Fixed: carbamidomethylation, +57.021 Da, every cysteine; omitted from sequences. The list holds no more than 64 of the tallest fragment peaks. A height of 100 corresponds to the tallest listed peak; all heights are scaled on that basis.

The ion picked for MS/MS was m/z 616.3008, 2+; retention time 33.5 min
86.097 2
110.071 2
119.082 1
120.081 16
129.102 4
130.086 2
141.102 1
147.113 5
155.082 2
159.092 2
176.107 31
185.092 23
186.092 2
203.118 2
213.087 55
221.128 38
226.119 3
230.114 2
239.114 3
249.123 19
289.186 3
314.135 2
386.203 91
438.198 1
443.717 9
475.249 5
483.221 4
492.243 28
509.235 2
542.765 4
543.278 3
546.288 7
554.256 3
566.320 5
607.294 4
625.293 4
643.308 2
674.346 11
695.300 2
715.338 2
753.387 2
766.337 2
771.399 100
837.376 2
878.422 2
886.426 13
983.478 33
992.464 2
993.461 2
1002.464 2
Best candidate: FTPDPGAAGEAAK - 99%
PTMs: none
Error: -0.8 ppm
Bonds covered: 9 of 12
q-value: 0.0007
Neutral mass: 1230.587 Da
Ion assignments: 771.399 -> y9; 386.203 -> y9^2; 213.087 -> int. PD; 221.128 -> a2; 983.478 -> y11; 492.243 -> y11^2; 185.092 -> int. PD-28; 249.123 -> b2; 120.081 -> imm F; 886.426 -> y10; 674.346 -> y8; 443.717 -> y10^2; 546.288 -> y6; 475.249 -> y5; 147.113 -> y1; 129.102 -> y1-18; 542.765 -> y12^2; 483.221 -> int. PGAAGE; 607.294 -> prec-18^2; 289.186 -> y3; 226.119 -> int. PGA; 130.086 -> y1-17; 155.082 -> int. PG; 753.387 -> y9-18; 509.235 -> int. PDPGAA; 314.135 -> int. TPD; 438.198 -> int. PDPGA

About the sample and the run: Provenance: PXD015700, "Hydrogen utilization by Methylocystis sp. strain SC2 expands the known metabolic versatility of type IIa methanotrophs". organism=Methylocystis hydrogenophila. The study tests whether the type IIa methanotroph Methylocystis sp. strain SC2 can use hydrogen together with methane to raise biomass and protein yield. Cultures were grown at different CH4/O2 ratios with or without added H2, and their proteomes were compared by label-free proteomics. Cell pellets lysed by sonication in 2% sodium deoxycholate with TCEP at 95 °C, alkylated with iodoacetamide, digested with LysC and trypsin, SDC removed with TFA, C18 desalted; label-free LC-MS/MS on Q Exactive. Sample details: strain: SC2; material: cells. Digestion enzyme: trypsin. What were the spectra measured on? Q Exactive.